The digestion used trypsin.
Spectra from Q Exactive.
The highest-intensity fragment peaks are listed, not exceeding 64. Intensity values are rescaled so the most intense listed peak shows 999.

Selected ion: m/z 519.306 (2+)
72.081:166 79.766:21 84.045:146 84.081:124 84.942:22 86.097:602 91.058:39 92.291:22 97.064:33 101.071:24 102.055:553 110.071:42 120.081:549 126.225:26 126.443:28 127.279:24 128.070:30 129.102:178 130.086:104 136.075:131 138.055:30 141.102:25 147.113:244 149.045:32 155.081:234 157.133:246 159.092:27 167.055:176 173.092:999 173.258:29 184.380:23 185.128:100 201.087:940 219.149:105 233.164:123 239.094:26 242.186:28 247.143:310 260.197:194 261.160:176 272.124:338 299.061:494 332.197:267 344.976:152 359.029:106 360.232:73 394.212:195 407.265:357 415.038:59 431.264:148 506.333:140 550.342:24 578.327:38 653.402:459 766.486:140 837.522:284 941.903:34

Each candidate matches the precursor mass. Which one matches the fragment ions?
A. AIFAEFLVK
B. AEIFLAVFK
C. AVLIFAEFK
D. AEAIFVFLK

Which one? D, AEAIFVFLK.

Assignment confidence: 99%
Fragment annotation:
72.081 → imm V
84.045 → imm E-H2O
84.081 → imm K-NH3
86.097 → imm L/I
102.055 → imm E
120.081 → imm F
129.102 → y1-H2O
130.086 → y1-NH3
147.113 → y1
157.133 → int AI-CO
173.092 → a2
185.128 → int AI
201.087 → b2
219.149 → int FV-CO
233.164 → int IF-CO
242.186 → y2-H2O
247.143 → int FV
260.197 → y2
261.160 → int IF
272.124 → b3
332.197 → int AIF
394.212 → int FVF
407.265 → y3
431.264 → int AIFV
506.333 → y4
653.402 → y5
766.486 → y6
837.522 → y7